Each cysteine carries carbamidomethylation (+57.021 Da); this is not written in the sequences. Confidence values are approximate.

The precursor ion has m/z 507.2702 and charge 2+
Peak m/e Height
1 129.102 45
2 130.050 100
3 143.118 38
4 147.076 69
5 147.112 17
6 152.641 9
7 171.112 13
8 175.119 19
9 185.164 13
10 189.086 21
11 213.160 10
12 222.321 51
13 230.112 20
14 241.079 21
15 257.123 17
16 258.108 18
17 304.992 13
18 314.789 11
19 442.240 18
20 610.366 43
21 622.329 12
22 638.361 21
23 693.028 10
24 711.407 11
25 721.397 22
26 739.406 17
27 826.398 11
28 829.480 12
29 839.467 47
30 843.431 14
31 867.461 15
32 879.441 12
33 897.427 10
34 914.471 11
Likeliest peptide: VADRPVTQQ
How sure: firm
Modifications: none
Molecular formula: C42H72N14O15
Theoretical neutral mass: 1012.5302 Da
Explained intensity: 62%
Backbone bonds with an ion: 6 of 8
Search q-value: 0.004
Matched peaks:
  130.050 y1-NH3
  143.118 a2
  147.076 y1
  171.112 b2
  230.112 internal TQ
  257.123 y2-H2O
  258.108 y2-NH3
  442.240 b4
  610.366 a6
  638.361 b6
  721.397 b7-H2O
  739.406 b7
  826.398 y7-NH3
  839.467 a8
  843.431 y7
  867.461 b8
  914.471 y8

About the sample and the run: The origin of the sample is Mus musculus. The protease here was trypsin. MS instrument: Q Exactive HF | fragmentation: HCD.